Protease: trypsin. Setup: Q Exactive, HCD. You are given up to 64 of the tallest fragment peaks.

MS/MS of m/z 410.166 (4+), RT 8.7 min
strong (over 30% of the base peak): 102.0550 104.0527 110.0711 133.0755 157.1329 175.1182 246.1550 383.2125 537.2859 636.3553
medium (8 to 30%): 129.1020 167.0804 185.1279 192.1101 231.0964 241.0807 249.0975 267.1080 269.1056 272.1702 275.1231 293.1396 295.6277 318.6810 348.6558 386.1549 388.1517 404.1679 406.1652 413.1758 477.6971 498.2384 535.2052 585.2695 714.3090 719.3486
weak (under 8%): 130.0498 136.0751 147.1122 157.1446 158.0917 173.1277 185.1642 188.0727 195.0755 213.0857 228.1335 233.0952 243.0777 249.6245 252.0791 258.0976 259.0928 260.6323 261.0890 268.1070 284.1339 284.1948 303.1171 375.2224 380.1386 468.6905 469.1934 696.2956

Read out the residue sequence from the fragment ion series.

The uncharged mass of the precursor at m/z 410.166 (4+) is 1636.635 Da.

Beginning at water plus a proton (19.018), read the y ions from the C-terminus:
y1 175.1182: +156.1004 = R
y2 246.1550: +71.0368 = A
y3 383.2125: +137.0575 = H
y4 498.2384: +115.0259 = D
y5 585.2695: +87.0311 = S
y6 714.3090: +129.0395 = E
Interval from the last y ion to the full peptide (MH+): 923.33 = an unresolved gap

b ions in order from the N-terminus, measured from a proton (1.007):
b2 269.1056: +268.0983 = a gap that could be H + M
b3 406.1652: +137.0596 = H
b4 535.2052: +129.0400 = E

Across the two ladders, b 535.2052 to the complement of y 714.3090: 389.14 = an unresolved gap

Putting the steps together: <gap 268.0983>HE<gap 389.14>ESDHAR. This is not a full sequence.

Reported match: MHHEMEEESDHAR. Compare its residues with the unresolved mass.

268.0983 = MH (calculated 268.099)
389.14 = MEE (calculated 389.126)
Calculated mass 1636.636 Da; observed 1636.635 Da.

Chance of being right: 0.99
Peak assignments: imm. E 102.0550, imm. M 104.0527, imm. H 110.0711, y1-NH3 158.0917, y1 175.1182, y3++ 192.1101, int. EE-CO 231.0964, int. EM-CO 233.0952, int. EE-H2O 241.0807, int. EM-H2O 243.0777, y2 246.1550, int. HE-H2O 249.0975, y4++ 249.6245, int. EE 259.0928, int. EM 261.0890, int. HE 267.1080, b4++ 268.1070, b2 269.1056, int. HH 275.1231, y5-H2O++ 284.1339, y5++ 293.1396, y6-H2O++ 348.6558, y3 383.2125, int. HHE-H2O 386.1549, b3-H2O 388.1517, int. HHE 404.1679, b3 406.1652, y7-H2O++ 413.1758, y8-H2O++ 477.6971, y4 498.2384, b4 535.2052, y5 585.2695, y6-H2O 696.2956, y6 714.3090